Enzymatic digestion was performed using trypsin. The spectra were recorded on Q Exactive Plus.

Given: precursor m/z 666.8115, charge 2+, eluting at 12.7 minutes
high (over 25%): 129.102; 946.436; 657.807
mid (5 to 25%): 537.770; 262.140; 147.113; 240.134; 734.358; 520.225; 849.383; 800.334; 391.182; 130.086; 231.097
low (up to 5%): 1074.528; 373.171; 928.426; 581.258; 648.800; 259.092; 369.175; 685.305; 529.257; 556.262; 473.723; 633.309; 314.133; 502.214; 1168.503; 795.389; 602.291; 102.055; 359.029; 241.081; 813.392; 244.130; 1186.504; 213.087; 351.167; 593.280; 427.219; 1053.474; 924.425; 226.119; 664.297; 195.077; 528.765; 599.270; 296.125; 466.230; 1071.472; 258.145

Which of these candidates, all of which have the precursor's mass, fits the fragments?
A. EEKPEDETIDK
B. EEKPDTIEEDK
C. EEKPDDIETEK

Option B: EEKPDTIEEDK. How many b and y ions does each candidate match? 11 for A, 16 for B and 11 for C.

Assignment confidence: 99%
Peaks accounted for: 102.055: a1, 129.102: y1-H2O, 130.086: y1-NH3, 147.113: y1, 213.087: internal PD, 231.097: a2, 240.134: internal EK-H2O, 241.081: b2-H2O, 244.130: y2-H2O, 258.145: internal EK, 259.092: b2, 262.140: y2, 296.125: internal PDT-H2O, 314.133: internal PDT, 369.175: b3-H2O, 373.171: y3-H2O, 391.182: y3, 427.219: internal PDTI, 466.230: b4-H2O, 473.723: y8++, 502.214: y4-H2O, 520.225: y4, 528.765: y9-H2O++, 529.257: y9-NH3++, 537.770: y9++, 556.262: internal PDTIE, 581.258: b5-H2O, 593.280: y10-H2O++, 599.270: b5, 602.291: y10++, 633.309: y5, 657.807: p-H2O++, 685.305: internal PDTIEE, 734.358: y6, 795.389: b7-H2O, 813.392: b7, 849.383: y7, 924.425: b8-H2O, 928.426: y8-H2O, 946.436: y8, 1053.474: b9-H2O, 1074.528: y9, 1168.503: b10-H2O, 1186.504: b10